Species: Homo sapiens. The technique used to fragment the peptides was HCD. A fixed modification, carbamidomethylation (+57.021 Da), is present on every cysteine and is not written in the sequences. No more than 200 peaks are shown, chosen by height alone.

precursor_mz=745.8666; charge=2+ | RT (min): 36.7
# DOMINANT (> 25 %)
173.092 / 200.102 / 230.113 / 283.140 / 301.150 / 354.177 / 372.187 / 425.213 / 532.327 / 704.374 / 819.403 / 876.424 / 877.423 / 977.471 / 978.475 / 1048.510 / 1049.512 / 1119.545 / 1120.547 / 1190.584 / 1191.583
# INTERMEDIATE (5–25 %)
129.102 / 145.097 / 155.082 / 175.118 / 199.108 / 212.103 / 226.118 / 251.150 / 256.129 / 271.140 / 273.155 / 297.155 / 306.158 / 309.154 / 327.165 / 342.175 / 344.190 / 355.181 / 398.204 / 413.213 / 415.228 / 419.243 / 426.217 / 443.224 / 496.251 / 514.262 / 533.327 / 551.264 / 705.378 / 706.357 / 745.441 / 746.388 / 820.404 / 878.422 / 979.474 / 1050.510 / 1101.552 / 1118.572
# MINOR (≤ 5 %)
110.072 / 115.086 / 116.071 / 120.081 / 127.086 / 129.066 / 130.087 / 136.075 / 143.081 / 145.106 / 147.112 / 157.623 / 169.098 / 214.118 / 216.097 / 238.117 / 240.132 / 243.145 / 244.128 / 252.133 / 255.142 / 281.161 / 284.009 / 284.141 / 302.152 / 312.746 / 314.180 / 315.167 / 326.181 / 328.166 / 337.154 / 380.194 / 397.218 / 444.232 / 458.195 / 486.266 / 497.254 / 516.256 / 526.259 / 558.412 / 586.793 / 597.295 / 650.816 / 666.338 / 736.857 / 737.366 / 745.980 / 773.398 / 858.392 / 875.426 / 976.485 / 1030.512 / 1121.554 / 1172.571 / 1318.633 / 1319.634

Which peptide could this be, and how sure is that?
TAGAAAATGN(deam)GDILMR
Probability: 99%
Runners-up: none

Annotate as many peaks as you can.
175.118	y1
306.158	y2
419.243	y3
532.327	y4
704.374	y6
819.403	y7
876.424	y8
977.471	y9
1048.510	y10
1119.545	y11
1190.584	y12
1318.633	y14
173.092	b2
230.113	b3
301.150	b4
372.187	b5
443.224	b6
514.262	b7
1172.571	y12-H2O
586.793	y12-H2O++
650.816	y14-H2O++
155.082	b2-H2O
212.103	b3-H2O
283.140	b4-H2O
354.177	b5-H2O
425.213	b6-H2O
496.251	b7-H2O
597.295	b8-H2O
145.097	a2
273.155	a4
344.190	a5
415.228	a6
486.266	a7
736.857	precursor-H2O++
115.086	internal-AA-CO
129.066	internal-AG
143.081	internal-AA
200.102	internal-AGA
214.118	internal-AAA
226.118	internal-AAT-H2O
244.128	internal-AAT
271.140	internal-AGAA
315.167	internal-AAAT
284.141	b4-H2O iso1
302.152	b4 iso1
355.181	b5-H2O iso1
426.217	b6-H2O iso1
497.254	b7-H2O iso1
533.327	y4 iso1
705.378	y6 iso1
820.404	y7 iso1
877.423	y8 iso1
878.422	y8 iso2
978.475	y9 iso1
979.474	y9 iso2
1049.512	y10 iso1
1050.510	y10 iso2
1120.547	y11 iso1
1121.554	y11 iso2
1191.583	y12 iso1
1319.634	y14 iso1